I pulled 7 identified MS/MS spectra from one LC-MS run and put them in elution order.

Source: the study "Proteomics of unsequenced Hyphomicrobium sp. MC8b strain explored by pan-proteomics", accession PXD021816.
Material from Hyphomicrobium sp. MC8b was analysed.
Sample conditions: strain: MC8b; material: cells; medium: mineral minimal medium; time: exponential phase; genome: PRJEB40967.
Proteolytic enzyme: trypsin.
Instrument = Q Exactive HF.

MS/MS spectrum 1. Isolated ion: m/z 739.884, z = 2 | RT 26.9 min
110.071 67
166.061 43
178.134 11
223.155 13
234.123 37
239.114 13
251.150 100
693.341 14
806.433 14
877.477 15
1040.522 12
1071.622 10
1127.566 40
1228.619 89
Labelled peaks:
| m/z | ion |
|---|---|
| 693.341 | y7 |
| 806.433 | y8 |
| 877.477 | y9 |
| 1040.522 | y10 |
| 1127.566 | y11 |
| 1228.619 | y12 |
| 251.150 | b2 |
| 223.155 | a2 |
| 239.114 | internal HT |
| 110.071 | Imm-H |
Putative peptide: IHTSYALASTTTGR 0.90
Explained intensity: 79%
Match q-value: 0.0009
Neutral mass: 1477.753 Da

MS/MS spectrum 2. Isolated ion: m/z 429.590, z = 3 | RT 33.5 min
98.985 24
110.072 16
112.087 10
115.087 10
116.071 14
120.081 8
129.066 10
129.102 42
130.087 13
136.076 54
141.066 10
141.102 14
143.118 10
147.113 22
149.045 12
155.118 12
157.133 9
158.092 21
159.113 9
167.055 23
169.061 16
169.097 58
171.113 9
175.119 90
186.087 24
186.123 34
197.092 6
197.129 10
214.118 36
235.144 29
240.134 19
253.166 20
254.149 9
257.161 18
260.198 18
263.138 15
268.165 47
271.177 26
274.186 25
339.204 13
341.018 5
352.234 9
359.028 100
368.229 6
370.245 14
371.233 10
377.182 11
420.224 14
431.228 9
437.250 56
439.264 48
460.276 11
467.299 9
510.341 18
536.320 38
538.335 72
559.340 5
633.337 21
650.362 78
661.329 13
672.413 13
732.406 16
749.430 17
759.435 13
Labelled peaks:
| m/z | ion |
|---|---|
| 175.119 | y1 |
| 274.186 | y2 |
| 437.250 | y3 |
| 536.320 | y4 |
| 650.362 | y5 |
| 749.430 | y6 |
| 460.276 | y8²⁺ |
| 271.177 | b3 |
| 368.229 | b4 |
| 439.264 | b5 |
| 538.335 | b6 |
| 158.092 | y1-NH3 |
| 257.161 | y2-NH3 |
| 420.224 | y3-NH3 |
| 633.337 | y5-NH3 |
| 732.406 | y6-NH3 |
| 253.166 | b3-H2O |
| 254.149 | b3-NH3 |
| 510.341 | a6 |
| 141.102 | internal AP-CO |
| 143.118 | internal AV-CO |
| 169.097 | internal AP |
| 171.113 | internal AV |
| 186.123 | internal VN-CO |
| 214.118 | internal VN |
| 235.144 | internal VY-CO |
| 240.134 | internal AAP |
| 263.138 | internal VY |
| 268.165 | internal PAV |
| 339.204 | internal APAV |
| 377.182 | internal NVY |
| 112.087 | Imm-R-NH3 |
| 136.076 | Imm-Y |
Putative peptide: KAAPAVVNVYVR 0.99
Explained intensity: 65%
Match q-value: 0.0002
Neutral mass: 1285.748 Da

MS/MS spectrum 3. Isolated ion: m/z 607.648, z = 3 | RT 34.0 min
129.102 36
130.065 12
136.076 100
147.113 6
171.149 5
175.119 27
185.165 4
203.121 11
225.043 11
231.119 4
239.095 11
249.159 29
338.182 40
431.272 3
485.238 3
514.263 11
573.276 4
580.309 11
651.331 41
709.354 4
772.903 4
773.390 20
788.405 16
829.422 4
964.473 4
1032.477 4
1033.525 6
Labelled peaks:
| m/z | ion |
|---|---|
| 175.119 | y1 |
| 338.182 | y2 |
| 580.309 | y4 |
| 788.405 | y6 |
| 1032.477 | y8 |
| 651.331 | y10²⁺ |
| 772.903 | y12²⁺ |
| 1033.525 | b8 |
| 249.159 | a2 |
| 514.263 | internal DLRE |
| 136.076 | Imm-Y |
Putative peptide: YLKDLREDAHIEYR 0.99
Explained intensity: 67%
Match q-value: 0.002
Neutral mass: 1819.922 Da

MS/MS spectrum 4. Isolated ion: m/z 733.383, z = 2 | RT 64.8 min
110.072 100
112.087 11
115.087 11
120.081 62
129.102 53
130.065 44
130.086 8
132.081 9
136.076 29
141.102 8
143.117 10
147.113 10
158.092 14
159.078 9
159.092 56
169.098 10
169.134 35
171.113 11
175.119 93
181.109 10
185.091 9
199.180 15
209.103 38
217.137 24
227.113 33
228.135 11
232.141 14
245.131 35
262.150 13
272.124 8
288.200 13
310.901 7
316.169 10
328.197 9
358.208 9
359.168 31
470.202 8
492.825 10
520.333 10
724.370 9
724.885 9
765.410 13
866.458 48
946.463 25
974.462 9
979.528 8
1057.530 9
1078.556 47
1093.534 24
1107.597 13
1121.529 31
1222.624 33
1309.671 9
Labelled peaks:
| m/z | ion |
|---|---|
| 175.119 | y1 |
| 232.141 | y2 |
| 765.410 | y6 |
| 866.458 | y7 |
| 979.528 | y8 |
| 1107.597 | y9 |
| 1222.624 | y10 |
| 359.168 | b3 |
| 974.462 | b8 |
| 1121.529 | b9 |
| 158.092 | y1-NH3 |
| 328.197 | y3-NH3 |
| 227.113 | b2-NH3 |
| 470.202 | b4-NH3 |
| 724.370 | precursor-H2O²⁺ |
| 143.117 | internal IG-CO |
| 171.113 | internal IG |
| 112.087 | Imm-R-NH3 |
| 120.081 | Imm-F |
| 159.092 | Imm-W |
Putative peptide: SRDQITSWFIGR 0.99
Explained intensity: 44%
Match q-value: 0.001
Neutral mass: 1464.751 Da

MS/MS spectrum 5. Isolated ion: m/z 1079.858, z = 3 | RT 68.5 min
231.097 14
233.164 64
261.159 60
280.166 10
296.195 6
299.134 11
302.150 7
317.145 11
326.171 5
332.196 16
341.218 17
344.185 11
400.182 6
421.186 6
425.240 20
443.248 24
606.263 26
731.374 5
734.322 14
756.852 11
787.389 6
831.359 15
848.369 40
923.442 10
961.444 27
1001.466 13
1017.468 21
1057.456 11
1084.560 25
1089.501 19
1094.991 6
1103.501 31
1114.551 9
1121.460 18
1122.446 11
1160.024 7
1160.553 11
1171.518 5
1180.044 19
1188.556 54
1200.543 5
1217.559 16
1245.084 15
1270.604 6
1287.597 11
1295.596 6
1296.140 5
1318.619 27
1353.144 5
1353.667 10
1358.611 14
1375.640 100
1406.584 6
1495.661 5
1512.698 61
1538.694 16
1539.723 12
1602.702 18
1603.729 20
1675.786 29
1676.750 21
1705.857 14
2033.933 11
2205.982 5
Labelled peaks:
| m/z | ion |
|---|---|
| 421.186 | y3 |
| 606.263 | y5 |
| 734.322 | y6 |
| 848.369 | y7 |
| 961.444 | y8 |
| 1089.501 | y9 |
| 1217.559 | y10 |
| 1318.619 | y11 |
| 1375.640 | y12 |
| 1512.698 | y13 |
| 756.852 | y13²⁺ |
| 1675.786 | y14 |
| 923.442 | y16²⁺ |
| 2033.933 | y18 |
| 1017.468 | y18²⁺ |
| 2205.982 | y20 |
| 1103.501 | y20²⁺ |
| 1160.024 | y21²⁺ |
| 1188.556 | y22²⁺ |
| 1245.084 | y23²⁺ |
| 1295.596 | y24²⁺ |
| 261.159 | b2 |
| 332.196 | b3 |
| 1200.543 | y10-NH3 |
| 1358.611 | y12-NH3 |
| 1495.661 | y13-NH3 |
| 1094.991 | y20-NH3²⁺ |
| 1180.044 | y22-NH3²⁺ |
| 731.374 | b7-H2O |
| 233.164 | a2 |
| 299.134 | internal TTN-H2O |
| 317.145 | internal TTN |
| 341.218 | internal IGLG |
Putative peptide: LFATTNTIGLGDTSGLYHGTQQINQGQMDR 0.99
Explained intensity: 67%
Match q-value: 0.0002
Neutral mass: 3236.552 Da

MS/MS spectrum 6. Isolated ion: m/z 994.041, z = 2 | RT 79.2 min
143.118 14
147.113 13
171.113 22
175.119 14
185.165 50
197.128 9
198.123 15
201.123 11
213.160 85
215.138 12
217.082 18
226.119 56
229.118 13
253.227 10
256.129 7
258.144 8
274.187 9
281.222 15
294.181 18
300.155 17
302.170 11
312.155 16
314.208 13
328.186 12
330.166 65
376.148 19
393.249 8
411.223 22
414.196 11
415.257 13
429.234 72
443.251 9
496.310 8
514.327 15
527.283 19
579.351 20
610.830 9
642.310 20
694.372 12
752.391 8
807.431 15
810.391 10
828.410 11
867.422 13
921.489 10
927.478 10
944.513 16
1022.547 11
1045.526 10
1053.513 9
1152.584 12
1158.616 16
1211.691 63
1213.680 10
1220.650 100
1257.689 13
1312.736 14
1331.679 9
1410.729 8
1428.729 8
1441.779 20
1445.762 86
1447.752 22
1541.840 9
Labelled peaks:
| m/z | ion |
|---|---|
| 175.119 | y1 |
| 274.187 | y2 |
| 1211.691 | y11 |
| 1312.736 | y12 |
| 1441.779 | y13 |
| 171.113 | b2 |
| 300.155 | b3 |
| 143.118 | a2 |
Putative peptide: GLEFVETPGLGWIKGEVR 0.90
Explained intensity: 13%
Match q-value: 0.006
Neutral mass: 1986.067 Da

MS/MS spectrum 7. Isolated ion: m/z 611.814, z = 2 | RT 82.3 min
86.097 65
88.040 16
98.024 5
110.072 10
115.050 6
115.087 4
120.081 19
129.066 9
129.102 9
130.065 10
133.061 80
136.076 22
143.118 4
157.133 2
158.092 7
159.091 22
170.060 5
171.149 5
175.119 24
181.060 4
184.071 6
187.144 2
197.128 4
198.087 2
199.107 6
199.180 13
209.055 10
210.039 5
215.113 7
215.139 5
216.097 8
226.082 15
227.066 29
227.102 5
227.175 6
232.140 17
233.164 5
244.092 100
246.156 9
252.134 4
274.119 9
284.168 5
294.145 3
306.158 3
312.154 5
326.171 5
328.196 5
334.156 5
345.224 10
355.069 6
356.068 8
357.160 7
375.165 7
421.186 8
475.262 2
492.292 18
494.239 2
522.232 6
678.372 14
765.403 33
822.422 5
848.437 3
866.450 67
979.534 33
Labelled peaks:
| m/z | ion |
|---|---|
| 175.119 | y1 |
| 232.140 | y2 |
| 345.224 | y3 |
| 492.292 | y4 |
| 678.372 | y5 |
| 765.403 | y6 |
| 866.450 | y7 |
| 979.534 | y8 |
| 244.092 | b2 |
| 158.092 | y1-NH3 |
| 215.113 | y2-NH3 |
| 328.196 | y3-NH3 |
| 475.262 | y4-NH3 |
| 848.437 | y7-H2O |
| 226.082 | b2-H2O |
| 227.066 | b2-NH3 |
| 88.040 | a1 |
| 216.097 | a2 |
| 187.144 | internal IT-CO |
| 197.128 | internal IT-H2O |
| 215.139 | internal IT |
| 274.119 | internal SW |
| 306.158 | internal WF-CO |
| 334.156 | internal WF |
| 375.165 | internal TSW |
| 421.186 | internal SWF |
| 522.232 | internal TSWF |
| 86.097 | Imm-L/I |
| 120.081 | Imm-F |
| 159.091 | Imm-W |
Putative peptide: DQITSWFIGR 0.99
Explained intensity: 66%
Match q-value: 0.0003
Neutral mass: 1221.613 Da